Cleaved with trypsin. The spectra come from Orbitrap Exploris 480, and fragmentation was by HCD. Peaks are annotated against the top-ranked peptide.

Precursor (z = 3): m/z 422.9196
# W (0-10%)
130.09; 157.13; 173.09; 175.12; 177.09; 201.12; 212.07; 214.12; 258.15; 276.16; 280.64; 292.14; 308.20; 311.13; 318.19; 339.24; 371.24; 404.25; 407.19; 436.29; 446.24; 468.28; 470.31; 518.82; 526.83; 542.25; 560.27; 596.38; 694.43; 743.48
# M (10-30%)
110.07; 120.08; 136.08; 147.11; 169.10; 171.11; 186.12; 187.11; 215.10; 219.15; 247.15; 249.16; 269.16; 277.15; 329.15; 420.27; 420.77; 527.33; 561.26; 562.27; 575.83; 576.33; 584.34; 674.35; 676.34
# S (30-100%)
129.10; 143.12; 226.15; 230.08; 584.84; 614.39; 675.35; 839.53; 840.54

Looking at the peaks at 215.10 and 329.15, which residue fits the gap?
With a residue mass of 114.04, asparagine (N) matches the gap of 114.05.

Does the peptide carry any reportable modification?
No, none to report.

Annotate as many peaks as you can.
147.11 (y1), 404.25 (y3), 614.39 (y5), 839.53 (y7), 420.27 (y7^2+), 526.83 (y9^2+), 584.34 (y10^2+), 215.10 (b2), 329.15 (b3), 129.10 (y1-18), 130.09 (y1-17), 258.15 (y2-18), 596.38 (y5-18), 575.83 (y10-17^2+), 187.11 (a2), 339.24 (internal-KPI), 436.29 (internal-PKPI), 468.28 (internal-PIKE), 576.33 (y10-17^2+ iso1)

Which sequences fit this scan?
VDNVPKPIKEK (prob. 99%)

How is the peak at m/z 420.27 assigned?
m/z 420.27 is y7^2+: the last 7 residues (PKPIKEK), charge 2+.